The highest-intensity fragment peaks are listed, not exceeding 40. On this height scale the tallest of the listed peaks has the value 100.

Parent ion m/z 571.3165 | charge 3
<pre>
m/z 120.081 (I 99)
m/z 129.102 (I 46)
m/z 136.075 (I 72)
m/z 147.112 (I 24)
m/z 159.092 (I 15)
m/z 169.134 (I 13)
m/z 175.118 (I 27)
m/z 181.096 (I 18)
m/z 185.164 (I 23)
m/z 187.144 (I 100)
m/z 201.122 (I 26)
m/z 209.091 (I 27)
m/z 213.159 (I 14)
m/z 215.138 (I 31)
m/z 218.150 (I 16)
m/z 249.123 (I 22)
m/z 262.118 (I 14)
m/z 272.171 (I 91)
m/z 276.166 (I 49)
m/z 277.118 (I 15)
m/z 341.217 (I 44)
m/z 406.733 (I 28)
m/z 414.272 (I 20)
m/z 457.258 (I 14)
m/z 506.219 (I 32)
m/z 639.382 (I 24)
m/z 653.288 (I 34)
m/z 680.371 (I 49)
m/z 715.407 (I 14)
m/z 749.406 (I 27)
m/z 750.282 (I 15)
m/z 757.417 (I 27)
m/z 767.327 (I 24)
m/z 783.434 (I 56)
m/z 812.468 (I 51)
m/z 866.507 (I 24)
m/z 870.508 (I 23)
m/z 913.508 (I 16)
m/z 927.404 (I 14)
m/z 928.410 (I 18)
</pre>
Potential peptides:
- TLTGLEWKPNSAPVAK [90%]
Mods: none
Elemental formula: C78H126N20O23
Theoretical neutral mass: 1710.9305 Da
Error: -1.6 ppm
Explained intensity: 28%
Bond coverage: 5 of 15
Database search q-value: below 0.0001
Taxon: Nasonia vitripennis
Measured neutral mass: 1710.928 Da
Order not fixed by the main ion series: T1-L2, T3-K8, P9-A12, P13-V14
Fragment ions: 129.102 = y(1)-18; 147.112 = y(1); 159.092 = immonium W; 187.144 = a(2); 201.122 = y(2)-17; 215.138 = b(2); 218.150 = y(2); 414.272 = y(4); 749.406 = y(14)(2+); 783.434 = y(8)

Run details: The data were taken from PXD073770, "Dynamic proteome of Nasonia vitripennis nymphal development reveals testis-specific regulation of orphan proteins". Sample organism: Nasonia vitripennis. The digesting enzyme was trypsin. The instrument used was Q Exactive HF.